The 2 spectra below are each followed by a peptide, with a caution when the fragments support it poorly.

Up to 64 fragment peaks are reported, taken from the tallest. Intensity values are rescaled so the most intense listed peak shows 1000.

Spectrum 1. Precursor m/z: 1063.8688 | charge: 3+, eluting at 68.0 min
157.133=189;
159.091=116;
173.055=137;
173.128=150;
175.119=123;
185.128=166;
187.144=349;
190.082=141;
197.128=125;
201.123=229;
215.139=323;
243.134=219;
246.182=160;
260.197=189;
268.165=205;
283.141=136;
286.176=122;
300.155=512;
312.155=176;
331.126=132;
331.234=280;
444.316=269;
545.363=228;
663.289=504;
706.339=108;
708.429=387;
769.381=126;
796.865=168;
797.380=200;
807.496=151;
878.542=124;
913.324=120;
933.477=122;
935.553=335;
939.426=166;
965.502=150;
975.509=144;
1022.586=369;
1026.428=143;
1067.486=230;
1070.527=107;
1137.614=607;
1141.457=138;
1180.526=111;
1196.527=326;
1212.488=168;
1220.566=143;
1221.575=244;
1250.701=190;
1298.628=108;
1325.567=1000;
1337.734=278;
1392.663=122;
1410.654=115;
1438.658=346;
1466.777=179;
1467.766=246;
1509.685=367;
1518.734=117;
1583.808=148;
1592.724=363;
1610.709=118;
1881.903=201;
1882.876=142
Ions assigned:
260.197 → y2
331.234 → y3
444.316 → y4
545.363 → y5
708.429 → y6
807.496 → y7
878.542 → y8
935.553 → y9
1022.586 → y10
1137.614 → y11
1250.701 → y12
1337.734 → y13
1466.777 → y14
185.128 → b2
300.155 → b3
939.426 → b8
1067.486 → b9
1196.527 → b10
1325.567 → b11
663.289 → b11 2+
1438.658 → b12
1509.685 → b13
1592.724 → b14-H2O
796.865 → b14-H2O 2+
157.133 → a2
1410.654 → a12
173.128 → int(SI-CO)
187.144 → int(TI-CO)
197.128 → int(TI-H2O)
201.123 → int(SI)
215.139 → int(TI)
243.134 → int(EL)
268.165 → int(LAT-H2O)
286.176 → int(LAT)
331.126 → int(DSGA)
Match: LADLMEEHQEELATIESIDSGAVYTLALK, 99%

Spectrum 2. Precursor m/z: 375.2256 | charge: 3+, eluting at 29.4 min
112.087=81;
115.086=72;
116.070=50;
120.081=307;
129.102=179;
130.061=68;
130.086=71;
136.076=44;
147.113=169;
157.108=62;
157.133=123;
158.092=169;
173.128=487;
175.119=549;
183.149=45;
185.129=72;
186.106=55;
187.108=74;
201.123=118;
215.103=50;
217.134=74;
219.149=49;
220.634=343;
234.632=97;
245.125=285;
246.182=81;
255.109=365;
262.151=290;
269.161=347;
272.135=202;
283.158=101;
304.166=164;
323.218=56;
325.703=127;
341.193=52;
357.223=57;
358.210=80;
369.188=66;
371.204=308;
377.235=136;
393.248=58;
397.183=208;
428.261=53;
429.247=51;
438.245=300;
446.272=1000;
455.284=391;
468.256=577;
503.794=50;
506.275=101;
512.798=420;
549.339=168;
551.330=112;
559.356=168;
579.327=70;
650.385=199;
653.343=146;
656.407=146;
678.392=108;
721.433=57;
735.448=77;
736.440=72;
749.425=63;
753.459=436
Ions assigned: none made
Match: unknown

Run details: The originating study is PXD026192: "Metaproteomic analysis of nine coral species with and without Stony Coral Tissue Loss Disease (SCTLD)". Experimental condition: organism: Dichocoenia stokesii; material: coral nubbin (tissue with skeleton). Cleaved with trypsin. Tandem mass spectra were obtained on Orbitrap Fusion Lumos.